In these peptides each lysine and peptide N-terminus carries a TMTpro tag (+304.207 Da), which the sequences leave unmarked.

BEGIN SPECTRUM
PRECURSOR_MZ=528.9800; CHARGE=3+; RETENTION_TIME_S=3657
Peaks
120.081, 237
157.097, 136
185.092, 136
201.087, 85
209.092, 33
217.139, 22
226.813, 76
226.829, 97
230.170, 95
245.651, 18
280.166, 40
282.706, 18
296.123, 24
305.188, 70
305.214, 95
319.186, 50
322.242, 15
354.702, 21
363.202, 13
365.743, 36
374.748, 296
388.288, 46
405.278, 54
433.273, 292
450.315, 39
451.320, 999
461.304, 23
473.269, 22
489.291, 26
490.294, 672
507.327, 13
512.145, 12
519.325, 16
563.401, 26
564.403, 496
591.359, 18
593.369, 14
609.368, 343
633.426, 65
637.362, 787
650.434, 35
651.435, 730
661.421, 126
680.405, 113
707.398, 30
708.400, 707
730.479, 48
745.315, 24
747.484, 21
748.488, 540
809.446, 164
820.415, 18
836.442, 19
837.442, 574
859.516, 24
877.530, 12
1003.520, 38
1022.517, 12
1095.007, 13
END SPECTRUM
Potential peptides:
  QGFAEPSLK: 0.99
Calculated mass: 1583.9168 Da
Bonds covered: 8 of 8
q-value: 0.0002
Measured neutral mass: 1583.918 Da
Peak annotations:
y1 +K	451.320
y2 +L	564.403
y2++	282.706
y3 +S	651.435
y4 +P	748.488
y4++	374.748
y5 +E	877.530
b1 +Q	433.273
b2 +G	490.294
b3 +F	637.362
b4 +A	708.400
b5 +E	837.442
y3-H2O	633.426
y4-H2O	730.479
y4-H2O++	365.743
y5-H2O	859.516
b2-NH3	473.269
b5-NH3	820.415
b7-H2O	1003.520
a1	405.278
a3	609.368
a4	680.405
a5	809.446
internal PS-CO	157.097
internal PS	185.092
internal AE	201.087
imm F	120.081
intact tag	305.214

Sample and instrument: Digestion enzyme: trypsin. MS instrument: Orbitrap Fusion Lumos.